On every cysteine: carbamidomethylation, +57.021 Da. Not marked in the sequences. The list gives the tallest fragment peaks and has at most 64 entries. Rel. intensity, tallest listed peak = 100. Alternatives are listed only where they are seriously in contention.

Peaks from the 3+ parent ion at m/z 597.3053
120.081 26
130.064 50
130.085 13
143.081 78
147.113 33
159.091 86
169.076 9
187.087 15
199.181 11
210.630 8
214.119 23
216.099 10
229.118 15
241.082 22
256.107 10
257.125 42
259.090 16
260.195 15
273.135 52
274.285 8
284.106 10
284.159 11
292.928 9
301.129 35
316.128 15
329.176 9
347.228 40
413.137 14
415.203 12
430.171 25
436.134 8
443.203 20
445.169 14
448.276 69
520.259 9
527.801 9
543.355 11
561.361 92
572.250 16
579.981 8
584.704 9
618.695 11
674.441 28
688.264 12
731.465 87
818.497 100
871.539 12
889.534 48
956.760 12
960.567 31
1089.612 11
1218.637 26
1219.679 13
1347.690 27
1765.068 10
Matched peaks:
y1 147.113
y2 260.195
y3 347.228
y4 448.276
y5 561.361
y6 674.441
y7 731.465
y8 818.497
y9 889.534
y10 960.567
y11 1089.612
y12 1218.637
y13 1347.690
b1 143.081
b2 257.125
b3 443.203
b4 572.250
y1-17 130.085
y5-18 543.355
y9-18 871.539
a3 415.203
int(ASG) 216.099
int(EE-18) 241.082
int(EE) 259.090
int(NW-28) 273.135
int(NW) 301.129
int(WE) 316.128
int(NWE) 430.171
int(WEE) 445.169
immonium W 159.091
Interpretation: (+43.01)-VNWEEEAASGLLTSLK
Confidence in the match: probable, 85%
Mods: carbamylation on the N-terminus | Elemental formula: C78H124N20O28 | Mass error: +2.6 ppm | Backbone bonds with an ion: 15 of 15 | Taxon: Homo sapiens | Order not shown by the fragments: none

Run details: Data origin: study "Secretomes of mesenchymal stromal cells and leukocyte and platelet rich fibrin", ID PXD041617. The sample was sourced from Homo sapiens. Experimental condition: material: L-PRF conditioned medium; extract: conditioned medium, 3 kDa ultrafiltration. Protein digestion was performed with trypsin. Spectra were recorded on LTQ Orbitrap Elite using HCD fragmentation.